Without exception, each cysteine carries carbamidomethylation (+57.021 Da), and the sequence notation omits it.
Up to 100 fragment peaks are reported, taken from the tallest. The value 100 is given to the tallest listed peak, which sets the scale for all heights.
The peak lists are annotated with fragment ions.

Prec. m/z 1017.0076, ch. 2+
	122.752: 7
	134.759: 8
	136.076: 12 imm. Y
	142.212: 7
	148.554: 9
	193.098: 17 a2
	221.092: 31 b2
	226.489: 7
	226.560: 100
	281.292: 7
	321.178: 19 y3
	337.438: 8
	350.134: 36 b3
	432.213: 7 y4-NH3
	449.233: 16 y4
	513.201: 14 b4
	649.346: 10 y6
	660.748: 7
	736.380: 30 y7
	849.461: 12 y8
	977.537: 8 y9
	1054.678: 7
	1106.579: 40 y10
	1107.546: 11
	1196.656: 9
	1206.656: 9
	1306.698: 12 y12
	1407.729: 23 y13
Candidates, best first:
* GYEYITTVEQLSTVQSSK (confident)
Monoisotopic mass: 2032.0001 Da | Intensity explained: 59% | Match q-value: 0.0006 | Neutral mass: 2032.001 Da

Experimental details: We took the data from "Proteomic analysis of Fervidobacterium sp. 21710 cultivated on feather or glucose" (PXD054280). Recorded for this sample: organism: Fervidobacterium sp; strain: DSM 21710; genome: CP126500. The protein sample was treated with trypsin for digestion. The data come from Orbitrap Exploris 480.